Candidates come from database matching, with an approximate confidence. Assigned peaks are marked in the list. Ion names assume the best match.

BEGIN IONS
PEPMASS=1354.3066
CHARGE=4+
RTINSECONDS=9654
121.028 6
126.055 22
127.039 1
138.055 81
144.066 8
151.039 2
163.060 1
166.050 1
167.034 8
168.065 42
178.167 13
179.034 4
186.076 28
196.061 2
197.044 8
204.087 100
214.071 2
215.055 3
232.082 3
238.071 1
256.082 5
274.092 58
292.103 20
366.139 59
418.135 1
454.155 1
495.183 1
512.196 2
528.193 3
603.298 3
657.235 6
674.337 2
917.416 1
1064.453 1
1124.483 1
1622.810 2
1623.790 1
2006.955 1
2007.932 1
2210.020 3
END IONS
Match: unidentified
Precursor neutral mass: 5413.197 Da

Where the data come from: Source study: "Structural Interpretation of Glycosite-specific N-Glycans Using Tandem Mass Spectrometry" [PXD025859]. Sample conditions: organism: Mus musculus; material: brain; treatment: untreated; extract: C18 desalting, MAX then HILIC glycopeptide enrichment. Protein cleavage by trypsin. Spectra were acquired by HCD fragmentation; the instrument was Orbitrap Fusion Lumos.